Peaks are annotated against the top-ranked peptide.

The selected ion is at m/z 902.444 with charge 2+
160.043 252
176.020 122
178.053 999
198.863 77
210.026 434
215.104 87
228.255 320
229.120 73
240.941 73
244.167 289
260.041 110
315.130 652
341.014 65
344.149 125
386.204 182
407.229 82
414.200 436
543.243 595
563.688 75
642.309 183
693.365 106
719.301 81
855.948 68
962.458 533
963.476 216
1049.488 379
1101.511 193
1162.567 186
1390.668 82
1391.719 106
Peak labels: 315.130 is b3, 543.243 is b5, 962.458 is y9, 414.200 is b4, 1049.488 is y10, 244.167 is y2, 1162.567 is y11, 642.309 is b6, 386.204 is a4, 693.365 is y6, 215.104 is internal VD, 407.229 is y3, 1390.668 is y13, 229.120 is internal VE
Proposed peptide: (carb)-GVDVEVLSPGDGQTYPK
Reliability: fairly confident
Modified residues: carbamylation on the N-terminus
Molecular formula: C78H122N20O29
Intensity explained: 54%
Bond coverage: 9 of 16
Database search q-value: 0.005
Precursor neutral mass: 1802.873 Da
Residues whose order the peaks leave open: G1-D3, P9-D11, G12-T14, P16-K17

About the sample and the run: Sample: Temnothorax nylanderi. Digestion of the proteins employed trypsin. Spectra were recorded on Q Exactive HF using HCD fragmentation.